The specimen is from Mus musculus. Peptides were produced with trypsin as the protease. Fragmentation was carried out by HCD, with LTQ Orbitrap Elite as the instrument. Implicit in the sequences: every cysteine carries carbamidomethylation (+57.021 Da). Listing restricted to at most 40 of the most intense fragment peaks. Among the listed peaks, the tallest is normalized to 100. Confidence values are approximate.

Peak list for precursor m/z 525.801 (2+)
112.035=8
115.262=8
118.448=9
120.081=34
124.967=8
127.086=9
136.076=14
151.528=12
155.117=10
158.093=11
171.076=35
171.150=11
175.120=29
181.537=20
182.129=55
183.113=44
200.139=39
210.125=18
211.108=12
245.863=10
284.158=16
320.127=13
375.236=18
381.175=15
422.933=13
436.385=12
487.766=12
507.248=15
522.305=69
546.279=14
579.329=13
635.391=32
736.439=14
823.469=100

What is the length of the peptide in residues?
The peptide has 9 residues.

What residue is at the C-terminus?
It is arginine (R).

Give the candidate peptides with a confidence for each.
QVSTIFSLR
Confidence: 0.99

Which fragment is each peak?
175.12 → y1
375.24 → y3
522.31 → y4
635.39 → y5
736.44 → y6
823.47 → y7
158.09 → y1-17
210.13 → b2-18
211.11 → b2-17
200.14 → a2
120.08 → F immonium

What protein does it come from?
Caspase recruitment domain-containing protein 9 (Card9, A2AIV8), residues 297 to 305.